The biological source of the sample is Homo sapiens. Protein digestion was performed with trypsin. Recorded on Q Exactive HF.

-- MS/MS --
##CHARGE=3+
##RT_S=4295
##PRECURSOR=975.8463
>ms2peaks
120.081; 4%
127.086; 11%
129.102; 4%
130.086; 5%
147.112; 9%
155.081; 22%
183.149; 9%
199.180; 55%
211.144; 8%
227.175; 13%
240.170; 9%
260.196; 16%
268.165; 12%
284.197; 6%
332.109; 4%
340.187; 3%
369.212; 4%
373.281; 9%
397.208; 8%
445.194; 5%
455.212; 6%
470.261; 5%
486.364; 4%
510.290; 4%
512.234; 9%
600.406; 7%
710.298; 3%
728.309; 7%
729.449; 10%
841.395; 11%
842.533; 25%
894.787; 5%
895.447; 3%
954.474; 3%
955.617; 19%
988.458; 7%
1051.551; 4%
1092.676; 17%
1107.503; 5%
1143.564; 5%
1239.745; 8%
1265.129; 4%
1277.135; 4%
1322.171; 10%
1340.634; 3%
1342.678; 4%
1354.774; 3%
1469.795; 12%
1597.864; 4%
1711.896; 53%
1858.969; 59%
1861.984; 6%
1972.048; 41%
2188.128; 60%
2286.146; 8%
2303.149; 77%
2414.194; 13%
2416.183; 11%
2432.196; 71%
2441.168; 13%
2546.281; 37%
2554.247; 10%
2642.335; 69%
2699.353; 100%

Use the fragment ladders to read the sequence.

In neutral form, the 3+ precursor at m/z 975.8463 has a mass of 2924.517 Da.

Beginning at water plus a proton (19.018), read the y ions from the C-terminus:
y1 147.112: +128.094 = K
y2 260.196: +113.084 = L/I
y3 373.281: +113.085 = L/I
y4 486.364: +113.083 = L/I
y5 600.406: +114.042 = N
y6 729.449: +129.043 = E
y7 842.533: +113.084 = L/I
y8 955.617: +113.084 = L/I
y9 1092.676: +137.059 = H
y10 1239.745: +147.069 = F
y11 1354.774: +115.029 = D
y12 1469.795: +115.021 = D
y13 1597.864: +128.069 = Q
y14 1711.896: +114.032 = N
y15 1858.969: +147.073 = F
y16 1972.048: +113.079 = L/I
y18 2188.128: +216.080 = a gap that could be C + L/I, or D + T, or E + S
y19 2303.149: +115.021 = D
y20 2432.196: +129.047 = E
y22 2642.335: +210.139 = a gap that could be L/I + P
y23 2699.353: +57.018 = G
From: last y ion; to: whole peptide (MH+); difference: 226.17 = maybe L/I + L/I

b ions, from the N-terminus, starting at a proton (1.007):
b2 227.175: +226.168 = maybe L/I + L/I
b3 284.197: +57.022 = G
b? 954.474: +670.277 = an unassigned stretch

These singly charged ions give only part of the sequence: [226.168 Da]G[210.139 Da]ED[216.080 Da]LFNQDDFHLLENLLLK. Each L may be isoleucine.

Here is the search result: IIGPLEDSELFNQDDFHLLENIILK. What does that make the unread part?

226.168 = II (calculated 226.168)
210.139 = PL (calculated 210.137)
216.080 = SE (calculated 216.075)
Peptide mass: 2924.517 Da (calculated).

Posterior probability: 0.99
Annotated peaks:
120.08	F immonium
127.09	GP-CO internal
129.10	y1-H2O
130.09	y1-NH3
147.11	y1
155.08	GP internal
183.15	PL-CO internal
199.18	a2
211.14	PL internal
227.18	b2
260.20	y2
268.17	IGP internal
284.20	b3
332.11	EDS internal
340.19	PLE internal
373.28	y3
397.21	GPLE internal
445.19	LEDS internal
455.21	PLED internal
470.26	LLEN internal
486.36	y4
600.41	y5
729.45	y6
842.53	y7
954.47	b9
955.62	y8
1092.68	y9
1143.56	y19-NH3++
1239.75	y10
1277.14	b22++
1354.77	y11
1469.80	y12
1597.86	y13
1711.90	y14
1858.97	y15
1972.05	y16
2188.13	y18
2303.15	y19
2414.19	y20-H2O
2432.20	y20
2642.34	y22
2699.35	y23